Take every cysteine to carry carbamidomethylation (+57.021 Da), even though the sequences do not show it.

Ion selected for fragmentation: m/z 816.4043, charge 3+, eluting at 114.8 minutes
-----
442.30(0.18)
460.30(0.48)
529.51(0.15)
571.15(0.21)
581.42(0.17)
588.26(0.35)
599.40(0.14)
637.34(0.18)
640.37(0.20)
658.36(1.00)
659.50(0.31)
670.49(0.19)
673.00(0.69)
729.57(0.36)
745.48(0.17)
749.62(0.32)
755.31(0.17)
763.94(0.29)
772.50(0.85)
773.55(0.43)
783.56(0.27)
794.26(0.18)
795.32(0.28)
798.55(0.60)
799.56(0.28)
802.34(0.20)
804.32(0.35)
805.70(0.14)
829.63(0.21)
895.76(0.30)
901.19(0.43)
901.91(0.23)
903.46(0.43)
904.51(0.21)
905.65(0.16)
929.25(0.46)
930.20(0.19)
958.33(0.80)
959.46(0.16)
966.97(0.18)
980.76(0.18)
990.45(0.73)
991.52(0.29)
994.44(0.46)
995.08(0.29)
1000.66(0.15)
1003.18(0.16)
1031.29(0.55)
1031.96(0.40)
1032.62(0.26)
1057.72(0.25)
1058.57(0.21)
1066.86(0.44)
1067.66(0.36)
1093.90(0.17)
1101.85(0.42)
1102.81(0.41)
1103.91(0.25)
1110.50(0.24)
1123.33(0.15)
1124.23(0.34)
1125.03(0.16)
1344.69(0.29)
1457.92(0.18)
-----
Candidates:
  VQSSTLNEVVTDAISMNPTPTDK, probability 0.99
Mods: none; Chemical formula: C102H171N27O40S; Bond coverage: 13 of 22; Protein's organism: Staphylococcus aureus; Measured neutral mass: 2446.191 Da
Fragment annotation: 460.30 (y4); 658.36 (y6); 772.50 (y7); 903.46 (y8); 990.45 (y9); 588.26 (y11++); 745.48 (y14++); 795.32 (y15++); 1066.86 (y20++); 1110.50 (y21++); 1057.72 (b10); 637.34 (b12++); 1344.69 (b13); 673.00 (b13++); 1457.92 (b14); 729.57 (b14++); 895.76 (b17++); 994.44 (b19++); 1093.90 (b21++); 442.30 (y4-H2O); 640.37 (y6-H2O); 599.40 (b6-NH3); 763.94 (b15-H2O++); 829.63 (b16-H2O++); 659.50 (y6 iso1); 773.55 (y7 iso1); 904.51 (y8 iso1); 991.52 (y9 iso1); 1058.57 (b10 iso1)

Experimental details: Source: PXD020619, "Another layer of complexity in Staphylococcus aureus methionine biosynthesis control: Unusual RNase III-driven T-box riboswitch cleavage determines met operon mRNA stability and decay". The sample was sourced from Staphylococcus aureus subsp. aureus str. Newman. Sample details: strain: Newman; material: cells; medium: chemically defined medium without methionine; treatment: methionine addition after methionine deprivation; dose: 10 mM methionine; time: 240 min after methionine addition; method: Orbitrap Elite, label-free. The digesting enzyme was trypsin. The technique used to fragment the peptides was CID. Fragment tolerance: 0.5 m/z.